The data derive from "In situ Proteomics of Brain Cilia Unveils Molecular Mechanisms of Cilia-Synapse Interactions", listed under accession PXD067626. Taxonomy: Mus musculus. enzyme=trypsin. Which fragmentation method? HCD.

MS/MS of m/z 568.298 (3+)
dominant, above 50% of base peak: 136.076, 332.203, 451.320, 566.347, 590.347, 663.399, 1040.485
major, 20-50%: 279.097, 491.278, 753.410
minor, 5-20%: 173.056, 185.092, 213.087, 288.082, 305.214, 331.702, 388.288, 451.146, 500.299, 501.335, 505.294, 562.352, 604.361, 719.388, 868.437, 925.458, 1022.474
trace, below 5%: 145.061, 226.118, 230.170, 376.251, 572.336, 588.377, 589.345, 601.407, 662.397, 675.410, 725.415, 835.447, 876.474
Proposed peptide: (+304.21)-GEVYDGDPDK(+304.21) (confidence 0.99)
Formula: C62[13C]14H117N13[15N]4O26
Calculated mass: 1701.8707 Da
Cleavages seen: 8 of 9
Protein match: Mitochondrial import inner membrane translocase subunit TIM44 (Timm44, O35857)
Organism: Mus musculus
Precursor neutral mass: 1701.872 Da
Residues the ladder does not order: G1-E2
Matched peaks:
- 451.320: y1
- 566.347: y2
- 663.399: y3
- 332.203: y3++
- 835.447: y5
- 491.278: b2
- 590.347: b3
- 753.410: b4
- 868.437: b5
- 925.458: b6
- 1040.485: b7
- 572.336: b3-H2O
- 1022.474: b7-H2O
- 562.352: a3
- 725.415: a4
- 145.061: int(DG-CO)
- 173.056: int(DG)
- 185.092: int(DP-CO)
- 213.087: int(DP)
- 279.097: int(YD)
- 288.082: int(DGD)
- 451.146: int(YDGD)
- 136.076: imm. Y
- 305.214: cleaved tag